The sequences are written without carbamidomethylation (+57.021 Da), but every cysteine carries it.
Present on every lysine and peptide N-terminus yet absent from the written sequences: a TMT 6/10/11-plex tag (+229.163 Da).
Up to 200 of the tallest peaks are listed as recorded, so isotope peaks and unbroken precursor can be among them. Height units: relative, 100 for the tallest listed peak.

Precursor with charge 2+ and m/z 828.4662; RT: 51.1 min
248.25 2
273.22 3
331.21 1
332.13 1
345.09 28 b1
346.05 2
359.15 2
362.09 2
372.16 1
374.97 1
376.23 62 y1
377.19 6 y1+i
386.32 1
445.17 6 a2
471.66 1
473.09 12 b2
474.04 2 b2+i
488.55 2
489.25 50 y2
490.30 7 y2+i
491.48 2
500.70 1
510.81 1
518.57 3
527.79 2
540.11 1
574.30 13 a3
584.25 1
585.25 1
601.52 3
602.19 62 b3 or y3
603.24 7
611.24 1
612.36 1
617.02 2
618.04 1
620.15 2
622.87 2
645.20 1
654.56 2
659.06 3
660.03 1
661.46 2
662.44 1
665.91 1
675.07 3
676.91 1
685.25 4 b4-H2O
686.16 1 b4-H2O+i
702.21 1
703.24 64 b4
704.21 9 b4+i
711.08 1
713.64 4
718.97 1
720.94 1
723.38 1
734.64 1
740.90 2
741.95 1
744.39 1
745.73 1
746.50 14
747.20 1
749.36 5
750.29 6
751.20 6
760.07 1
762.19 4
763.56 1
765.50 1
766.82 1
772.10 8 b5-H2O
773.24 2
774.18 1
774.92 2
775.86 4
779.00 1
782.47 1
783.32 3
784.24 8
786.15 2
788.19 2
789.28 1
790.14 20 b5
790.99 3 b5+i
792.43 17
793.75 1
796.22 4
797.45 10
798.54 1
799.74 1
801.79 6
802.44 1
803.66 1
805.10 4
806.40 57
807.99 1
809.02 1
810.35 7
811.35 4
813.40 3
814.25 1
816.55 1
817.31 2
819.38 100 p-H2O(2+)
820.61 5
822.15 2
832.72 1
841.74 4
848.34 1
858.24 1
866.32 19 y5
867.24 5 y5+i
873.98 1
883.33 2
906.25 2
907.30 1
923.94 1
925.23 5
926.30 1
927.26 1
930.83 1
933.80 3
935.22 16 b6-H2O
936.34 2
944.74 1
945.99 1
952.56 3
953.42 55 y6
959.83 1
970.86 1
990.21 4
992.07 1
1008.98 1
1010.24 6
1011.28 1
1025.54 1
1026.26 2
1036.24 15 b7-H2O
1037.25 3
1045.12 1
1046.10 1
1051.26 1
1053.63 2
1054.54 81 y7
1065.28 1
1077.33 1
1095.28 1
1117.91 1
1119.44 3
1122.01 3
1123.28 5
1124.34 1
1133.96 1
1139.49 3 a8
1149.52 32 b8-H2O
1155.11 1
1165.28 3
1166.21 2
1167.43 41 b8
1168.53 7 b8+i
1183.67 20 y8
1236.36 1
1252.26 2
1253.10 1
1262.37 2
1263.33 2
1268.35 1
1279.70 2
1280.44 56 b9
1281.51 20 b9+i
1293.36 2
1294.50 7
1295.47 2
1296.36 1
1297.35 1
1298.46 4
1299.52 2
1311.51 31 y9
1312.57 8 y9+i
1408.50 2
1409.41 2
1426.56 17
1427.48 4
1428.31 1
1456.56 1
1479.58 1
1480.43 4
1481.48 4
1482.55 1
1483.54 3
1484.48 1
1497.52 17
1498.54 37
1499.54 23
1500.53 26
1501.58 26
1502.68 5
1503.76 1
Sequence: DQETSYTIIK
Assignment confidence: near certain, 99%
Mods: only the fixed ones; Formula: C68[13C]8H124N14[15N]2O24; Monoisotopic mass: 1654.9183 Da; Precursor mass error: -0.3 ppm; Share of listed intensity explained: 61%; Backbone bonds with an ion: 7 of 9; Observed mass: 1654.918 Da; Residues whose order the peaks leave open: Y6-I8

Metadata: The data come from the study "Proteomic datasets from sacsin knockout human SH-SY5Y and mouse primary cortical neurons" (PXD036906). The sample was taken from Mus musculus. Protease for the digest: trypsin. MS2 fragmentation method: CID. MS2 resolution: low (0.5 m/z tolerance).